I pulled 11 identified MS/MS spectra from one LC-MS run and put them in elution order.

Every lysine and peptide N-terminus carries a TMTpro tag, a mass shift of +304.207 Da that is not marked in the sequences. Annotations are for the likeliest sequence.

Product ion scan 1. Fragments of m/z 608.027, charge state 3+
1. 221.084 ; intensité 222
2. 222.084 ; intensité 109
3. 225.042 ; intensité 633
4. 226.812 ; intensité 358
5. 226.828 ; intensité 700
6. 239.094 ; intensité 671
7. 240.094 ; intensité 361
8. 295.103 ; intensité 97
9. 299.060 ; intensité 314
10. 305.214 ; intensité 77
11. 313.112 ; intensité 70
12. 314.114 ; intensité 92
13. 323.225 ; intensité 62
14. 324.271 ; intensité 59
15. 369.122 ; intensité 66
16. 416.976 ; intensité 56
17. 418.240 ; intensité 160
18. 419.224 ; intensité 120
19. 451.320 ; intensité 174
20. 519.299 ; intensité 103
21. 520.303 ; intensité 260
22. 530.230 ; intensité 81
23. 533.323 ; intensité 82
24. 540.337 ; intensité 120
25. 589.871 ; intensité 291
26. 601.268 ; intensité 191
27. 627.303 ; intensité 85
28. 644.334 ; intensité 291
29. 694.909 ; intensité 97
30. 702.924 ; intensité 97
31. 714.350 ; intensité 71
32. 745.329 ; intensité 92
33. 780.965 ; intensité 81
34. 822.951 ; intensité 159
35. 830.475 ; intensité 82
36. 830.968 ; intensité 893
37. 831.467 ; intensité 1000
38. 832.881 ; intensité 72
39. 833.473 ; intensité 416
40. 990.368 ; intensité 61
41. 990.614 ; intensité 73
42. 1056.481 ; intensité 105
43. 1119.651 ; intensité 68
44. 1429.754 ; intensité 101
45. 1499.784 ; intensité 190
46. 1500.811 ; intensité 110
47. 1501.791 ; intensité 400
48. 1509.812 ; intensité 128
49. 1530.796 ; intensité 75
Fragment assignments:
cleaved tag: 305.214
y(4): 418.240
b(2): 533.323
b(4)(2+): 540.337
b(5)(2+): 589.871
y(6)-NH3: 627.303
y(6): 644.334
y(10)(2+): 694.909
b(7)(2+): 702.924
b(9)(2+): 780.965
Top candidate: EVNKVPEGVSR (confidence 0.90)
Cleavages seen: 6 of 10 | Stretches of unproven order: N3-K4, P6-E7, G8-V9, S10-R11

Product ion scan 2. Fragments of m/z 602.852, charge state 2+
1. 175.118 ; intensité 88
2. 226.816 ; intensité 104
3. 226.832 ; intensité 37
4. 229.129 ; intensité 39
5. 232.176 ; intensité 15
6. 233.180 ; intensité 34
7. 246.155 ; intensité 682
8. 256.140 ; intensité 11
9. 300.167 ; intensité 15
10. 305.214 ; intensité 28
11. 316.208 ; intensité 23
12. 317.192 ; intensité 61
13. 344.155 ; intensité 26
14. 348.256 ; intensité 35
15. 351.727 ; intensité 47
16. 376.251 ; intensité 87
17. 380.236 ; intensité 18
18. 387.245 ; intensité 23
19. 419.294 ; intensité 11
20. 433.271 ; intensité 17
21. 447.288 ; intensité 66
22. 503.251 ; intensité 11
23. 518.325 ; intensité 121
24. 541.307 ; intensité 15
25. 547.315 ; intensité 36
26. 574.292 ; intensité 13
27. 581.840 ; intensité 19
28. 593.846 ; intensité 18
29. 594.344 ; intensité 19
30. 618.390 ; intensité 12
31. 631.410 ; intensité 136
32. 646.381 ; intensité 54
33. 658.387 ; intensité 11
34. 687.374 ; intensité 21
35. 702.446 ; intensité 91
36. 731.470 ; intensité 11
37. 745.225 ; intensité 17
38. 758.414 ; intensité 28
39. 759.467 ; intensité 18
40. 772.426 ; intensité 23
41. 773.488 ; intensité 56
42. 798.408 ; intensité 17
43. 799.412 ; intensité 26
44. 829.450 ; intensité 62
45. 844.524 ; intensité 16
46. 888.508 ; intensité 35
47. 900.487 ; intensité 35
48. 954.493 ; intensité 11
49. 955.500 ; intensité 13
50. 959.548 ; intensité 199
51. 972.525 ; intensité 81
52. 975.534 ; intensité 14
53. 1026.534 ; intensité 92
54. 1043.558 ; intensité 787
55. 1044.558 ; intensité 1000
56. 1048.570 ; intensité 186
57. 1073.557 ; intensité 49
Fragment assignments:
y(1): 175.118
y(2)-NH3: 229.129
y(2): 246.155
cleaved tag: 305.214
y(3)-NH3: 344.155
a(1): 348.256
b(1): 376.251
a(2): 419.294
b(2): 447.288
y(5): 503.251
b(3): 518.325
y(6): 574.292
p-H2O(2+): 593.846
p-NH3(2+): 594.344
b(4): 631.410
y(7): 687.374
b(5): 702.446
y(8): 758.414
b(6): 773.488
y(9): 829.450
b(7): 844.524
b(8): 959.548
Top candidate: AAALAAADAR (confidence 0.99)
Cleavages seen: 9 of 9 | Stretches of unproven order: none

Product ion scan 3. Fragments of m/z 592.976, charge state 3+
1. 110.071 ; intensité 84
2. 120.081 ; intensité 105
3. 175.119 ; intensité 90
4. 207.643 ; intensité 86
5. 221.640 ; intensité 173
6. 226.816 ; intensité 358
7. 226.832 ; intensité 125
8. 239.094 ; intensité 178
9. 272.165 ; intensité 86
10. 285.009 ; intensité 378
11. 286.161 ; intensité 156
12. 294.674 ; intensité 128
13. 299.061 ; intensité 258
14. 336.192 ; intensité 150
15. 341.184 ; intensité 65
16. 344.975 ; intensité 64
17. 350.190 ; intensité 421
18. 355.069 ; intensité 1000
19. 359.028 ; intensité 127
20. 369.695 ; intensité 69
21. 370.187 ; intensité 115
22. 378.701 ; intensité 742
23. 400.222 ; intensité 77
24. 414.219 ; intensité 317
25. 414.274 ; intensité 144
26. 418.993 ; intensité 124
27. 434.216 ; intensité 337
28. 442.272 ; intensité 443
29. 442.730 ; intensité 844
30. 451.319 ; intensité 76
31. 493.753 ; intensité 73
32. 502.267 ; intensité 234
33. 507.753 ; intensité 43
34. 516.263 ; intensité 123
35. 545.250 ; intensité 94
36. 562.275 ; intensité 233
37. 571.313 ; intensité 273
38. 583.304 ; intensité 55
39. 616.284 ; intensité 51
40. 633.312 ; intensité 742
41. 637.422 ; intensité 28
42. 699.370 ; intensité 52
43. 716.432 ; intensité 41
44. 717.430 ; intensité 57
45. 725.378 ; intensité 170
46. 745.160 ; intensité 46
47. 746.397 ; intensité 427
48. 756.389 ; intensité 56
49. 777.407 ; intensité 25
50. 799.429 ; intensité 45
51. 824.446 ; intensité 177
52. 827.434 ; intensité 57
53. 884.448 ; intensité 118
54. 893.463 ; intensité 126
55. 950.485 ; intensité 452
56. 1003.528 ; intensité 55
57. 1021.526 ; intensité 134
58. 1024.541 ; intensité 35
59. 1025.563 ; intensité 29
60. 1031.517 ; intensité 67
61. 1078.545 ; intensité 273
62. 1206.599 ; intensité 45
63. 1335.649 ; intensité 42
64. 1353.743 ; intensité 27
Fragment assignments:
Imm-H: 110.071
Imm-F: 120.081
y(1): 175.119
b(1)(2+): 221.640
b(2)(2+): 286.161
b(3)-H2O(2+): 341.184
b(3)(2+): 350.190
b(4)-H2O(2+): 369.695
b(4)-NH3(2+): 370.187
b(4)(2+): 378.701
b(5)(2+): 414.219
a(1): 414.274
y(4): 434.216
b(1): 442.272
b(6)(2+): 442.730
b(7)-NH3(2+): 507.753
b(7)(2+): 516.263
y(5)-NH3: 545.250
y(5): 562.275
b(2): 571.313
y(6)-NH3: 616.284
y(6): 633.312
b(3): 699.370
y(7): 746.397
b(4): 756.389
b(5): 827.434
b(6): 884.448
y(8): 893.463
y(9): 950.485
a(7): 1003.528
y(10): 1021.526
b(7): 1031.517
y(11): 1078.545
y(12): 1206.599
y(13): 1335.649
Top candidate: HEQGAGFIAQGMAR (confidence 0.99)
Cleavages seen: 11 of 13 | Stretches of unproven order: G11-A13

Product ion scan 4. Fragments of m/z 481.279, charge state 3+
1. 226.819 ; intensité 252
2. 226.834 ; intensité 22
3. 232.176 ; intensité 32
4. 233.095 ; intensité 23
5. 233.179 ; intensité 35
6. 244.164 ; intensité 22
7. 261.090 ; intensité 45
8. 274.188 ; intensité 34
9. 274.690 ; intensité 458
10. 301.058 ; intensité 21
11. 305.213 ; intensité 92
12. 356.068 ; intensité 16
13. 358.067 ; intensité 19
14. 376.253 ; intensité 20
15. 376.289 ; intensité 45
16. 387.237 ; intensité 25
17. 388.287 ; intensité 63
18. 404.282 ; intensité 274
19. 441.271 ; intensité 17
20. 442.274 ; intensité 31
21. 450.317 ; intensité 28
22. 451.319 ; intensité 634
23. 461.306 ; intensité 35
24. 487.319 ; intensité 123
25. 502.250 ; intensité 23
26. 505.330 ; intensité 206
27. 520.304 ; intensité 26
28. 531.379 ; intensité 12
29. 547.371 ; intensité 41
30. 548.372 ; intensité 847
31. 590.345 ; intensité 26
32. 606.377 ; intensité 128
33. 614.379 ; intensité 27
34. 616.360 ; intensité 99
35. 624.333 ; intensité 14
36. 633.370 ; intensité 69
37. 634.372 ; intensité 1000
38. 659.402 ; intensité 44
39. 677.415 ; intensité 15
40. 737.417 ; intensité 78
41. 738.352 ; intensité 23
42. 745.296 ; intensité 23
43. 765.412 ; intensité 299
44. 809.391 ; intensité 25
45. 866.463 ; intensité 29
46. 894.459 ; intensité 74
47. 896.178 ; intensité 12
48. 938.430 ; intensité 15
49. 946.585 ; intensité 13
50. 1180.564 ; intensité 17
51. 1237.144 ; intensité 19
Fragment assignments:
internal-EM-CO: 233.095
internal-EM: 261.090
y(2)(2+): 274.690
cleaved tag: 305.213
a(1): 376.289
b(1): 404.282
y(1): 451.319
b(2)-H2O: 487.319
b(2): 505.330
y(2): 548.372
a(3): 606.377
b(3)-H2O: 616.360
b(3): 634.372
y(3)-H2O: 659.402
y(3): 677.415
a(4): 737.417
b(4): 765.412
a(5): 866.463
b(5): 894.459
Top candidate: VTEMEPK (confidence 0.98)
Cleavages seen: 6 of 6 | Stretches of unproven order: none

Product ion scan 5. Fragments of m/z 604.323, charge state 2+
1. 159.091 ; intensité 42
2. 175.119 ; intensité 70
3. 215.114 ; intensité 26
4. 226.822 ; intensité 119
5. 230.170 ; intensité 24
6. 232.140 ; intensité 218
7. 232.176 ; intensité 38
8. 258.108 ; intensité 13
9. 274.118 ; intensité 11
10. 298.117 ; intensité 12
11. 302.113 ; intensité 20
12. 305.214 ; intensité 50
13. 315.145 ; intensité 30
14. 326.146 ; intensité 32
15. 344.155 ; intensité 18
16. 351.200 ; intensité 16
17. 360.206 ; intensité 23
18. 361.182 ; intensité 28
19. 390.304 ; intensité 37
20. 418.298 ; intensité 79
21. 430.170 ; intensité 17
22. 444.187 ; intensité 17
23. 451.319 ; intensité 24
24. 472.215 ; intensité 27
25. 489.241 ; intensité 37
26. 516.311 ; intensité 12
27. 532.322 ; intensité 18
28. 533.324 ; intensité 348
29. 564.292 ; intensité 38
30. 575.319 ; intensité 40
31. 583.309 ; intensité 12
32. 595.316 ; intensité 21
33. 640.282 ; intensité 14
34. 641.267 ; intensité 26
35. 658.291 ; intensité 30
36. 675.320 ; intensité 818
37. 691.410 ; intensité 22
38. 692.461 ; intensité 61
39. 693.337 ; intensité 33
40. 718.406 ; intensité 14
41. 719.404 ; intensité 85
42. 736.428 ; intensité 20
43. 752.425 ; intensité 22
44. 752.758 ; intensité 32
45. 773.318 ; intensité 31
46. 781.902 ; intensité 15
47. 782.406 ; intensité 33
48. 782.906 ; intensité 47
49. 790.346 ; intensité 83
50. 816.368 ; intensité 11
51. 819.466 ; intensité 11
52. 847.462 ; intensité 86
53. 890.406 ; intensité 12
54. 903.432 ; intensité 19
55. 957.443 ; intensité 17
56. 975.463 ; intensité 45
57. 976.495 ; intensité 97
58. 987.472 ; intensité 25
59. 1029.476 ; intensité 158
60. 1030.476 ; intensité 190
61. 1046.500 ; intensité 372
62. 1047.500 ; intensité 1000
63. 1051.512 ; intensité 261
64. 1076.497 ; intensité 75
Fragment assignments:
Imm-W: 159.091
y(1): 175.119
y(2)-NH3: 215.114
y(2): 232.140
internal-QE: 258.108
internal-DW-CO: 274.118
internal-DW: 302.113
cleaved tag: 305.214
internal-WQ: 315.145
y(3)-NH3: 344.155
y(3): 361.182
a(1): 390.304
b(1): 418.298
internal-DWQ: 430.170
internal-WQE: 444.187
y(4)-NH3: 472.215
y(4): 489.241
b(2): 533.324
p-H2O(2+): 595.316
y(5)-NH3: 658.291
y(5): 675.320
a(3): 691.410
b(3): 719.404
y(6)-NH3: 773.318
y(6): 790.346
a(4): 819.466
b(4): 847.462
b(5): 976.495
Top candidate: IDWQEGR (confidence 0.99)
Cleavages seen: 6 of 6 | Stretches of unproven order: none

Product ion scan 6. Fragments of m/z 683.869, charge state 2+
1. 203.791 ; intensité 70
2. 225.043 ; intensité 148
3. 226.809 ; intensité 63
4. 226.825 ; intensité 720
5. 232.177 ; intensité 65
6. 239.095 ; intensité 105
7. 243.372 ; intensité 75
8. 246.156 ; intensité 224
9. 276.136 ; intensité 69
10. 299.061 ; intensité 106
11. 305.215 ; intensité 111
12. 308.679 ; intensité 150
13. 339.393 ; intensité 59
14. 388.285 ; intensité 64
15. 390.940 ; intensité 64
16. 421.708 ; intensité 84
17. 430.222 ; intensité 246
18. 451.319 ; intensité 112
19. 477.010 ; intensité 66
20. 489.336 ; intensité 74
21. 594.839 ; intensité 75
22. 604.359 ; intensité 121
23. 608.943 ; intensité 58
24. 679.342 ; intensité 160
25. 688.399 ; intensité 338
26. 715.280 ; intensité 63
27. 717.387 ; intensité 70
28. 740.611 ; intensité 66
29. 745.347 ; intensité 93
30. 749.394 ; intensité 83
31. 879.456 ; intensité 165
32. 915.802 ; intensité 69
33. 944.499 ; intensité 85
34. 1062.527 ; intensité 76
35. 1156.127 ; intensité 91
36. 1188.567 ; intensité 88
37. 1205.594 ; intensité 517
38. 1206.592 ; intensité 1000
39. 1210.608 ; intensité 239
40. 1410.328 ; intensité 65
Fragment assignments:
y(2): 246.156
cleaved tag: 305.215
b(3): 679.342
y(6): 688.399
b(5): 879.456
Top candidate: MQDLSLEAR (confidence 0.90)
Cleavages seen: 3 of 8 | Stretches of unproven order: M1-D3, L4-S5, L6-E7, A8-R9

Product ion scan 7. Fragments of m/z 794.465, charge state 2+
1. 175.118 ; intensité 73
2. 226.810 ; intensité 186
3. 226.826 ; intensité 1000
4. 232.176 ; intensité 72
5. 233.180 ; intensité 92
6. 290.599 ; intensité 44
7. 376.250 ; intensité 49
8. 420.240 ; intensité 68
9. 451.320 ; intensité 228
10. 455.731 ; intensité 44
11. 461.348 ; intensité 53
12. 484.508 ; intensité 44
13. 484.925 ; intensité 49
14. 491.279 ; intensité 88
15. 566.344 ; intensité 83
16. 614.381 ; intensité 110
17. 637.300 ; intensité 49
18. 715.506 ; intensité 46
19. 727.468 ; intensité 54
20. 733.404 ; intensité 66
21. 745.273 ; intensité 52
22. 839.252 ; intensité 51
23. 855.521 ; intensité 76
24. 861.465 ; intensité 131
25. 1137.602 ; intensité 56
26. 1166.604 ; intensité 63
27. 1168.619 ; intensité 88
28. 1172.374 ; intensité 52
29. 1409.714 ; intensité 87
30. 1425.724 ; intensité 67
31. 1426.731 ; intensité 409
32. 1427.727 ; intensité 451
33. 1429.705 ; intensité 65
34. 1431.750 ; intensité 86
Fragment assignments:
b(1): 376.250
y(1): 451.320
b(2): 491.279
y(2): 614.381
y(3): 727.468
b(4): 733.404
y(4): 855.521
b(5): 861.465
b(7): 1137.602
Top candidate: ADEIQIYK (confidence 0.99)
Cleavages seen: 6 of 7 | Stretches of unproven order: E3-I4

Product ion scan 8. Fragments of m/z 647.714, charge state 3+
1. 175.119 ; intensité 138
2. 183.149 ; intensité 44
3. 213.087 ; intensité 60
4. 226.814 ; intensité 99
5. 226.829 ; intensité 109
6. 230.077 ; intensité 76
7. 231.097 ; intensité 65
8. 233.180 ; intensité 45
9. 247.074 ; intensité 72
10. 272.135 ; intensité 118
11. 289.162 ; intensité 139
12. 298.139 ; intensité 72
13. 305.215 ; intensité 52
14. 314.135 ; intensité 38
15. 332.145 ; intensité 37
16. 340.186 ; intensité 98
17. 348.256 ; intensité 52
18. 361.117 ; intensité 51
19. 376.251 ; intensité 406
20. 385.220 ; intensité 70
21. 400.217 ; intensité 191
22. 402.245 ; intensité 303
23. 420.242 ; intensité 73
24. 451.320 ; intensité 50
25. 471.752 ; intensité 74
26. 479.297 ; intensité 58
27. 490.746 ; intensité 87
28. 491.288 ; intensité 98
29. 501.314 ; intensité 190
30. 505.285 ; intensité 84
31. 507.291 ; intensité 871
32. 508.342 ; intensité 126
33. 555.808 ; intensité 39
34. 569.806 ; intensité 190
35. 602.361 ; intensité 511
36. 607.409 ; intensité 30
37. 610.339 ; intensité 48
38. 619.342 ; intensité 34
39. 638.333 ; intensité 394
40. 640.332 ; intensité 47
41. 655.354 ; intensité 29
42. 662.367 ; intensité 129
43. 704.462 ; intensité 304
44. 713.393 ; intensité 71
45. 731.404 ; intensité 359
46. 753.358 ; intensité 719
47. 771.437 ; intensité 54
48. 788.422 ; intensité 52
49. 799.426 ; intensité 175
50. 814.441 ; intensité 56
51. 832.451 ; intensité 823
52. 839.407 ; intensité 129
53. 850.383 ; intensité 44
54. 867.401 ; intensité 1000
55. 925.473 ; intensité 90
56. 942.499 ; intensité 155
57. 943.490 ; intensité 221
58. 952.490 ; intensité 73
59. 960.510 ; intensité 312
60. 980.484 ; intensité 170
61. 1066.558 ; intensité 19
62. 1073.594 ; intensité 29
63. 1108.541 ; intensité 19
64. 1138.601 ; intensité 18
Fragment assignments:
cleaved tag: 305.215
b(4)(2+): 400.217
b(1): 420.242
y(1): 451.320
b(6)(2+): 505.285
y(2): 508.342
b(7)(2+): 569.806
y(3): 607.409
b(8)-H2O(2+): 610.339
b(8)(2+): 619.342
b(3): 662.367
y(4): 704.462
a(4): 771.437
b(4): 799.426
b(7): 1138.601
Top candidate: DLEHPIEVPVGK (confidence 0.90)
Cleavages seen: 9 of 11 | Stretches of unproven order: L2-E3, P5-I6

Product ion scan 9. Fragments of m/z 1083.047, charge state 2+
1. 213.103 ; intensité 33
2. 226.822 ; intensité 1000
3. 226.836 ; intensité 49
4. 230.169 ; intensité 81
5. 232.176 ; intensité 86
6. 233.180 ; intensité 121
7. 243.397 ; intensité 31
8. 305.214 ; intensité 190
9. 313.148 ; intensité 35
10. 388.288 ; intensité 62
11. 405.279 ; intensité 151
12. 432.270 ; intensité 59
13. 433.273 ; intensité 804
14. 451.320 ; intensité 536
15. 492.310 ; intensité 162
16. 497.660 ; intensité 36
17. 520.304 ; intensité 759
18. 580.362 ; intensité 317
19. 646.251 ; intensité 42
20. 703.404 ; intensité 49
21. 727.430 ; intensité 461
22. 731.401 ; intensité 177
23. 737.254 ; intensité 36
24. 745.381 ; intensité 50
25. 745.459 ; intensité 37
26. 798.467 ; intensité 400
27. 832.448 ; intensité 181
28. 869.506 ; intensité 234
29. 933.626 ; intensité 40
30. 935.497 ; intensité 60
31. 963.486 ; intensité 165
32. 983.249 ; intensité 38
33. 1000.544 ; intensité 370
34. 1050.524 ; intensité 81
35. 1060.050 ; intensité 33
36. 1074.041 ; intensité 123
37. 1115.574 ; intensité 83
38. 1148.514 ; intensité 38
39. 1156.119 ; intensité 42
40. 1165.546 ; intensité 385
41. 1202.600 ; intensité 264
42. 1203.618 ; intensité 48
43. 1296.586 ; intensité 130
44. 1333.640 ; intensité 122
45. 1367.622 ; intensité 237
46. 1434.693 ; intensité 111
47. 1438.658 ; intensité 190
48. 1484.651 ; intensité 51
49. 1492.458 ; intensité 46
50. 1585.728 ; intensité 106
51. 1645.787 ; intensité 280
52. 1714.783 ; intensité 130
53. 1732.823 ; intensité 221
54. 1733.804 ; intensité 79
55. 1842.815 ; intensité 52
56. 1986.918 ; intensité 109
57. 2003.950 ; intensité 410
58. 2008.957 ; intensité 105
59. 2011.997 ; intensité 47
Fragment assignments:
cleaved tag: 305.214
internal-PNT: 313.148
a(1): 405.279
b(1): 433.273
y(1): 451.320
a(2): 492.310
b(2): 520.304
y(2): 580.362
internal-PNTMSD: 646.251
a(4): 703.404
y(3): 727.430
b(4): 731.401
y(4): 798.467
b(5): 832.448
y(5): 869.506
a(6): 935.497
b(6): 963.486
y(6): 1000.544
b(7): 1050.524
p-H2O(2+): 1074.041
y(7): 1115.574
b(8)-NH3: 1148.514
b(8): 1165.546
y(8): 1202.600
b(9): 1296.586
y(9): 1333.640
b(10): 1367.622
y(10): 1434.693
b(11): 1438.658
b(12): 1585.728
y(12): 1645.787
b(13): 1714.783
y(13): 1732.823
Top candidate: QSPNTMSDMAAFEK (confidence 0.99)
Cleavages seen: 12 of 13 | Stretches of unproven order: P3-N4

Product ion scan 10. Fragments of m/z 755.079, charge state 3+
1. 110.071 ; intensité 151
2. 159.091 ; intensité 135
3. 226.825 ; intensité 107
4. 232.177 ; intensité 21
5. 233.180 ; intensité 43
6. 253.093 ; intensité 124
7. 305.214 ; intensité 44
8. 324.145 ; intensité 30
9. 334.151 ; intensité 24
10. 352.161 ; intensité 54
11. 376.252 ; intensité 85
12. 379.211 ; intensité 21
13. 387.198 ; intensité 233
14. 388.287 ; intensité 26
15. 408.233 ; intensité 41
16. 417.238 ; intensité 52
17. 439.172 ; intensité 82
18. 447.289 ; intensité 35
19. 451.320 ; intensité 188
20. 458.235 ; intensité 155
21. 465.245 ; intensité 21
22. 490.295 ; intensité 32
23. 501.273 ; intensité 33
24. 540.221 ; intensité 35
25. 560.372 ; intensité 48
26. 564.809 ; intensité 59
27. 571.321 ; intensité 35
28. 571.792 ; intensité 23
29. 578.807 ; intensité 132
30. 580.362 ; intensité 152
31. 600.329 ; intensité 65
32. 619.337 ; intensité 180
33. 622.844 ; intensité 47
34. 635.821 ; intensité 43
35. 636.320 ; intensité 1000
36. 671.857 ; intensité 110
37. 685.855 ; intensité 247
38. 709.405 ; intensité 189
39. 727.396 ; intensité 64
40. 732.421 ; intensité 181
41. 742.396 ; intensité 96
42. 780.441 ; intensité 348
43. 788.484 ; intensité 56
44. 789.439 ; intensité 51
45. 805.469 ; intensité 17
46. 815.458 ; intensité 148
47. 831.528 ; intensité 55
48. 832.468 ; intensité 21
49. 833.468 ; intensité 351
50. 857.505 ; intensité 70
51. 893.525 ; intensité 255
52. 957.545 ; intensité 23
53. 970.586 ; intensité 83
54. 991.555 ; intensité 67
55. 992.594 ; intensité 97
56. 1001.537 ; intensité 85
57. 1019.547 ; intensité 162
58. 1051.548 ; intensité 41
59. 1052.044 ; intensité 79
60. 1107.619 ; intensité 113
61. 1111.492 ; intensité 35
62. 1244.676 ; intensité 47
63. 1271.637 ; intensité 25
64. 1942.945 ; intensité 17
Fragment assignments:
Imm-H: 110.071
Imm-W: 159.091
internal-HD: 253.093
cleaved tag: 305.214
internal-WH: 324.145
internal-HDV: 352.161
b(1): 376.252
internal-WHD: 439.172
y(1): 451.320
internal-HDVL: 465.245
b(2): 490.295
internal-TWHD: 540.221
b(7)(2+): 578.807
y(2): 580.362
b(3): 619.337
y(8)(2+): 622.844
b(8)(2+): 636.320
b(9)(2+): 685.855
y(3): 709.405
b(4): 732.421
b(10)(2+): 742.396
y(4): 780.441
a(5): 805.469
b(5)-H2O: 815.458
b(5): 833.468
y(5): 893.525
a(6): 991.555
y(6): 992.594
b(6)-H2O: 1001.537
b(6): 1019.547
y(7): 1107.619
y(8): 1244.676
b(8): 1271.637
Top candidate: ANELTWHDVLAEEK (confidence 0.99)
Cleavages seen: 13 of 13 | Stretches of unproven order: none

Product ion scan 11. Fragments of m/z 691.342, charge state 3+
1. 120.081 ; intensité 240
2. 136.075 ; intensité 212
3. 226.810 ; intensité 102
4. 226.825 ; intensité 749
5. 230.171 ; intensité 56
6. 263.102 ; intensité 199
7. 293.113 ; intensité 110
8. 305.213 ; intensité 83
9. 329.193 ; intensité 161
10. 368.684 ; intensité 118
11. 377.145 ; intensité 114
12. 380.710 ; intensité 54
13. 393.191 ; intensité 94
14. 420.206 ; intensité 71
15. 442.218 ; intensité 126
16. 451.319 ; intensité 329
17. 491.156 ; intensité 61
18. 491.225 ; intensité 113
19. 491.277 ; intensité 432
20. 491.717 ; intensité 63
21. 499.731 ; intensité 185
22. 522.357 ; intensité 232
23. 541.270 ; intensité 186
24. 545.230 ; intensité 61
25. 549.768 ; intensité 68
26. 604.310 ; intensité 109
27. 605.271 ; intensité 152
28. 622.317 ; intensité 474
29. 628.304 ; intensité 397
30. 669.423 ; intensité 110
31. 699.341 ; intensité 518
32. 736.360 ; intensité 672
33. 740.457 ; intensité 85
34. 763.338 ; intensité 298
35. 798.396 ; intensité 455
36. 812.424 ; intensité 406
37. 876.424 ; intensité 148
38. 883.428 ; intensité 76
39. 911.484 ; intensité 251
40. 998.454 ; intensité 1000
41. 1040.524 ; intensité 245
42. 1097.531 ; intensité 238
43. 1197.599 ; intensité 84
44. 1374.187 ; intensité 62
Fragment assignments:
Imm-F: 120.081
cleaved tag: 305.213
y(3)-CH4SO: 329.193
internal-NFD: 377.145
y(3): 393.191
b(2): 491.277
y(5)-CH4SO: 541.270
b(3)-H2O: 604.310
y(5): 605.271
b(3): 622.317
y(6)-CH4SO: 628.304
y(7)-CH4SO: 699.341
b(4): 736.360
y(7): 763.338
y(8)-CH4SO: 812.424
y(8): 876.424
b(5): 883.428
b(6): 998.454
b(7): 1097.531
Top candidate: GEMNFDVVIASPDAM[Oxidation]R (confidence 0.99)
Cleavages seen: 10 of 15 | Stretches of unproven order: G1-E2, A10-S11, P12-D13, A14-R16
Another precursor seems to contribute: NDTYLEYEAFAK, charge 3, m/z 691.37; its peaks: y(1) 451.319, y(2) 522.357, y(3) 669.423, y(4) 740.457, b(4) 798.396, b(6) 1040.524

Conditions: The proteins had been digested by trypsin. For these measurements the instrument was Orbitrap Fusion Lumos.